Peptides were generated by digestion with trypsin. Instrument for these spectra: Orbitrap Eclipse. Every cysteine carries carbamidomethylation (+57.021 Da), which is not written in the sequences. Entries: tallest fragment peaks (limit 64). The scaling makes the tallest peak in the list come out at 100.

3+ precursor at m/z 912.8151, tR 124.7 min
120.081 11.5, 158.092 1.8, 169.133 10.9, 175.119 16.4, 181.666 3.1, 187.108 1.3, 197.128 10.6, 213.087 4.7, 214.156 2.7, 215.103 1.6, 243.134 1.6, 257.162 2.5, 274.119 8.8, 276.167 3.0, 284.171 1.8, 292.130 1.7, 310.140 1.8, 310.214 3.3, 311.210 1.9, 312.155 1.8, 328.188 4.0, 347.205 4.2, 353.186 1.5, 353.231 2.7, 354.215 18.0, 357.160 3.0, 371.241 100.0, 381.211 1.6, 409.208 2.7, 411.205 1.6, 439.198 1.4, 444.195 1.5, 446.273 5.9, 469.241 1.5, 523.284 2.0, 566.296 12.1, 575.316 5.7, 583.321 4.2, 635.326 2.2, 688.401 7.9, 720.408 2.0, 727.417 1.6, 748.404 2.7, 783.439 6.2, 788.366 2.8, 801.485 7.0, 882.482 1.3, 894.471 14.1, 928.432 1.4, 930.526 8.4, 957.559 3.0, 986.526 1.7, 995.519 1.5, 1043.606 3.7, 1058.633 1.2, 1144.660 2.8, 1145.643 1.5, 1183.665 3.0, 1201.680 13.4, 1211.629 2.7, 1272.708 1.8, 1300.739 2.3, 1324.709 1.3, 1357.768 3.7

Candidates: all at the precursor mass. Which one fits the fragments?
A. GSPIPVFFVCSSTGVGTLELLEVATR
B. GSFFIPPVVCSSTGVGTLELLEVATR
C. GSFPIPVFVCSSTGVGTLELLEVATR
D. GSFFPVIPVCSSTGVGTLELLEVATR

Answer: D

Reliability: 0.99
Matched peaks: {"120.08": "imm(F)", "158.09": "y1-NH3", "175.12": "y1", "274.12": "b3-H2O", "276.17": "y2", "292.13": "b3", "310.21": "int PVI", "347.21": "y3", "357.16": "int PVC", "411.21": "a4", "439.20": "b4", "446.27": "y4", "575.32": "y5", "635.33": "b6", "688.40": "y6", "720.41": "a7", "748.40": "b7", "801.49": "y7", "930.53": "y8", "1043.61": "y9", "1144.66": "y10", "1183.67": "y11-H2O", "1201.68": "y11", "1300.74": "y12", "1357.77": "y13"}